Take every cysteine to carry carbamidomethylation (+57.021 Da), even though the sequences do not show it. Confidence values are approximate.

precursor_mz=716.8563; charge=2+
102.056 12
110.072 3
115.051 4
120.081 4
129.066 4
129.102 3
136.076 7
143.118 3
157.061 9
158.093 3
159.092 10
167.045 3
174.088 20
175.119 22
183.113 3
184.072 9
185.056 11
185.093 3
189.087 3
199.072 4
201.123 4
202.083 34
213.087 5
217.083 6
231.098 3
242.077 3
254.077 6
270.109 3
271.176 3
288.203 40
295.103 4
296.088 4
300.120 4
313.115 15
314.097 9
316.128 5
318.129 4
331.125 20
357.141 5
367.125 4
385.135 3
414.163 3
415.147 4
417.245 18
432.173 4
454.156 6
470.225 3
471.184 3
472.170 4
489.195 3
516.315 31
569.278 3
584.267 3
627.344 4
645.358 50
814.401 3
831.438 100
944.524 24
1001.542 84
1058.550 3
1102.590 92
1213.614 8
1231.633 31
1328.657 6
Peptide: NSETGLWEVEIR
Estimated probability: 99%
Competing matches: none in contention
Molecular formula: C62H97N17O22 | Calculated monoisotopic mass: 1431.6994 Da | Intensity explained: 87% | Bond coverage: 10 of 11 | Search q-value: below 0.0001 | Organism: Verticillium dahliae | Order not shown by the fragments: N1-S2
What each peak is: 102.056 imm E; 158.093 y1-NH3; 159.092 imm W; 174.088 a2; 175.119 y1; 184.072 b2-H2O; 185.056 b2-NH3; 189.087 internal SE-CO; 199.072 internal SE-H2O; 202.083 b2; 213.087 internal ET-H2O; 217.083 internal SE; 231.098 internal ET; 271.176 y2-NH3; 288.203 y2; 300.120 internal SET-H2O; 313.115 b3-H2O; 314.097 b3-NH3; 316.128 internal WE; 318.129 internal SET; 331.125 b3; 414.163 b4-H2O; 415.147 b4-NH3; 417.245 y3; 432.173 b4; 471.184 b5-H2O; 472.170 b5-NH3; 489.195 b5; 516.315 y4; 584.267 b6-H2O; 627.344 y5-H2O; 645.358 y5; 831.438 y6; 944.524 y7; 1001.542 y8; 1102.590 y9; 1213.614 y10-H2O; 1231.633 y10

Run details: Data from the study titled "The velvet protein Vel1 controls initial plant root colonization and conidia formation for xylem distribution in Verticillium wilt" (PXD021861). Sample: Verticillium dahliae JR2. The sample: strain: JR2; material: mycelium; medium: potato dextrose medium; time: 72 h growth; extract: GFP-Trap affinity pull-down. Digestion enzyme: trypsin. Instrument: Q Exactive HF. Fragment peaks have been charge-reduced to 1+ wherever their charge could be determined.